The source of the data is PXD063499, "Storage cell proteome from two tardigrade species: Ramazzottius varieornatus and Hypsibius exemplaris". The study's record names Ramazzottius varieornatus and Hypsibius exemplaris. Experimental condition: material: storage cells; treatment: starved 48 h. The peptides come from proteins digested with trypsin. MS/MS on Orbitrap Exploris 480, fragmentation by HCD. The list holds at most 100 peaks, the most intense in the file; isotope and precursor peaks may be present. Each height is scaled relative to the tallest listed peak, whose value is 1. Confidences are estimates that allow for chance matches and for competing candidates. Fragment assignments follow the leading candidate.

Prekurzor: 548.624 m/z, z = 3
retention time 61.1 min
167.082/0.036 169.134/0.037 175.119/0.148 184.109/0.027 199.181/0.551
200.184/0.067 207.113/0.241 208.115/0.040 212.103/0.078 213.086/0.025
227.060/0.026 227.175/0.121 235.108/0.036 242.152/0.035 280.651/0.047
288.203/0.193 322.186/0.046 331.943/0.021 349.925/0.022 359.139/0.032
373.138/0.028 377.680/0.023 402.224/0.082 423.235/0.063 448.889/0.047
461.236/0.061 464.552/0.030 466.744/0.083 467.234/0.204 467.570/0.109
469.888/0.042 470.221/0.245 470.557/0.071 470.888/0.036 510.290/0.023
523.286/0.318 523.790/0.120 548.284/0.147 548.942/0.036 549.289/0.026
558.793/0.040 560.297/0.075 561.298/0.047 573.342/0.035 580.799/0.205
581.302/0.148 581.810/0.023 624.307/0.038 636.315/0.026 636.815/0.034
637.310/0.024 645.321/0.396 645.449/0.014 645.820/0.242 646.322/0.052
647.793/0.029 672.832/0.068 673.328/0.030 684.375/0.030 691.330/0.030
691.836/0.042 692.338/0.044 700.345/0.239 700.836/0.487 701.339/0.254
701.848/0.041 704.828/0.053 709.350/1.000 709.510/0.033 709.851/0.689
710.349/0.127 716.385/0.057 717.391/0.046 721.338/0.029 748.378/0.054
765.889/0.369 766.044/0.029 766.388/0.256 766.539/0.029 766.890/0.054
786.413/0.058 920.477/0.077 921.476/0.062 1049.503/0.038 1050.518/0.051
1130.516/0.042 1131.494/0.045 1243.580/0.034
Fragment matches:
y1 175.119
y2 288.203
y4 573.342
y6++ 402.224
y7++ 466.744
y8++ 523.286
y9++ 580.799
y10++ 645.321
y11++ 709.350
y12++ 765.889
b2 227.175
y5-H2O 684.375
y6-NH3 786.413
y10-H2O++ 636.315
y11-H2O++ 700.345
y11-NH3++ 700.836
a2 199.181
internal-QED 373.138
a2 M+1 200.184
y8++ M+1 523.790
y9++ M+1 581.302
y10-H2O++ M+1 636.815
y10++ M+1 645.820
y10++ M+2 646.322
y11-NH3++ M+1 701.339
y11++ M+1 709.851
y11++ M+2 710.349
y12++ M+1 766.388
y12++ M+2 766.890
Top hit: LLQEDLETERELR - 99%
Modified residues: none
Elemental formula: C69H118N20O26
Intensity explained: 67%
Cleavages seen: 10 of 12
Precursor neutral mass: 1642.850 Da
Probable second peptide in the scan: AYPNM[Oxidation]EGFGVHTFR (3+, m/z 547.92): b2 235.108, y2 322.186, y3 423.235, y4 560.297, y6 716.385, y8 920.477